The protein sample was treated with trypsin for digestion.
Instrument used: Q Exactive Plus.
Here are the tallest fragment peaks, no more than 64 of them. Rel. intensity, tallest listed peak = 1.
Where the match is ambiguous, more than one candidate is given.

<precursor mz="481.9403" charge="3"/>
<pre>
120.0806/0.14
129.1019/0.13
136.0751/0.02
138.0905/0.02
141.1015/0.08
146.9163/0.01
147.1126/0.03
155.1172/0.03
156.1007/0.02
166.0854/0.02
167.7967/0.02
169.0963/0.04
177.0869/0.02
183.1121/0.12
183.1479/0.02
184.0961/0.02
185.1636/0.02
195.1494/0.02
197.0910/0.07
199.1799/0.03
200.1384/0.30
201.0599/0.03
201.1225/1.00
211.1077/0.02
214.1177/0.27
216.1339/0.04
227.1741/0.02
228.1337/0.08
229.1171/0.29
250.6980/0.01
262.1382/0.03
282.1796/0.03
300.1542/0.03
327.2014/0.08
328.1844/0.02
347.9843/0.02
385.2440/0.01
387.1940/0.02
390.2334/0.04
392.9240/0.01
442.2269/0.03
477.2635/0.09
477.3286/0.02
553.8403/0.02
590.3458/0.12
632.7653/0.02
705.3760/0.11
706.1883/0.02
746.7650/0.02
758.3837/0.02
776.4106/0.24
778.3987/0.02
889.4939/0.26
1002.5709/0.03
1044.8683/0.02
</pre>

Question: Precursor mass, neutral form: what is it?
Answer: That works out to 1442.799 Da: (m/z − 1.00728) × 3.

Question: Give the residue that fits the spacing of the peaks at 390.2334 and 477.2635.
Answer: Observed difference: 87.0301. Matching residue: serine (S). Residue mass: 87.0320.

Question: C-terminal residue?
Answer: K = lysine.

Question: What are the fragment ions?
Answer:
| m/z | ion |
|---|---|
| 201.1225 | a_2 |
| 200.1384 | int(NI-28) |
| 229.1171 | b_2 |
| 214.1177 | int(VN) |
| 889.4939 | y_8 |
| 776.4106 | y_7 |
| 129.1019 | y_1-18 |
| 590.3458 | y_5 |
| 705.3760 | y_6 |
| 477.2635 | y_4 |
| 228.1337 | int(NI) |
| 327.2014 | int(LVN) |
| 216.1339 | int(SK) |
| 390.2334 | y_3 |
| 262.1382 | y_2 |
| 1002.5709 | y_9 |
| 300.1542 | int(LAD) |
| 442.2269 | b_4 |
| 147.1126 | y_1 |
| 199.1799 | int(IL-28) |
| 227.1741 | int(IL) |
| 328.1844 | b_3 |
| 211.1077 | b_2-18 |

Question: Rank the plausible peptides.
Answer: DLVNILADLSKDK
Assignment confidence: 99%

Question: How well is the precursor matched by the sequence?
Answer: Calculation gives m/z 481.9400, hence an error of +0.7 ppm.

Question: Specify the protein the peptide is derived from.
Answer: Phosphoglycerate kinase (PGK1, Q9M7P7), residues 377 to 389.

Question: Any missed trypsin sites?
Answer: 1, located after K11.

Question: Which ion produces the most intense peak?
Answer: The annotation at m/z 201.1225 is a_2, which stands for the first 2 residues (DL), charge 1+, minus CO.